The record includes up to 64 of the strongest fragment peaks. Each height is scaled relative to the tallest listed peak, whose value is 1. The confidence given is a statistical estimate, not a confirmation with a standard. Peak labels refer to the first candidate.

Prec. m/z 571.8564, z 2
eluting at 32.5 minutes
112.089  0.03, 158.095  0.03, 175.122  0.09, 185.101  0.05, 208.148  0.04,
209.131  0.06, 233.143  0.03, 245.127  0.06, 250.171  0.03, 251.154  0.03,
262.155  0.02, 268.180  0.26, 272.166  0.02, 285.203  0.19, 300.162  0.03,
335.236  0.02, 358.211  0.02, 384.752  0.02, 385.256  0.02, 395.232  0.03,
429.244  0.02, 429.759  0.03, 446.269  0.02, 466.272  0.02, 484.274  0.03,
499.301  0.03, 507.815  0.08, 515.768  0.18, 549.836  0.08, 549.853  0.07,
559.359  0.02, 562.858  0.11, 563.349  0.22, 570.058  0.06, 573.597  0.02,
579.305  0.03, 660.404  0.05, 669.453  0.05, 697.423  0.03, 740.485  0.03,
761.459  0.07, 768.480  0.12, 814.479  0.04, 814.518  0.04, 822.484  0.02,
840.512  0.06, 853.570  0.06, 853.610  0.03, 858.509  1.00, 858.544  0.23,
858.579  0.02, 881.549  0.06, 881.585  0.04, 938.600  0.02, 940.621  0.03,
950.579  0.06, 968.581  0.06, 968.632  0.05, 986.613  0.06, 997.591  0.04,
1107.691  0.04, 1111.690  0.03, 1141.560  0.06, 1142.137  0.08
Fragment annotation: 262.155 = y2, 446.269 = y4, 559.359 = y5, 660.404 = y6, 761.459 = y7, 858.509 = y8, 429.759 = y8^2, 507.815 = y9^2, 285.203 = b2, 697.423 = b6, 768.480 = b7, 881.549 = b8, 968.581 = b9, 158.095 = y1-NH3, 245.127 = y2-NH3, 358.211 = y3-NH3, 429.244 = y4-NH3, 997.591 = y9-NH3, 499.301 = y9-NH3^2, 268.180 = b2-NH3, 466.272 = b4-NH3, 950.579 = b9-H2O, 740.485 = a7, 853.570 = a8, 562.858 = parent-H2O^2, 563.349 = parent-NH3^2
Possible identities:
- KRPTTIALSR | 99%
Mods: none
Chemical formula: C49H91N17O14
Theoretical neutral mass: 1141.6931 Da
Precursor error: +4.5 ppm
Explained intensity: 59%
Bonds covered: 9 of 9
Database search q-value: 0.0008
From protein: transketolase (CHLRE_02g080200v5, A8IAN1)
Measured neutral mass: 1141.698 Da
Stretches of unproven order: none

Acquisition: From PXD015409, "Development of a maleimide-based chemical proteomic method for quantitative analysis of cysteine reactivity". organism=Chlamydomonas reinhardtii. Recorded for this sample: strain: CC-2895 6145c mt-; genotype: wild type; material: cells; medium: Tris-acetate-phosphate (TAP); time: mid-log phase; treatment: N-propargylmaleimide labelling. The digesting enzyme was trypsin. The instrument used was TripleTOF 5600.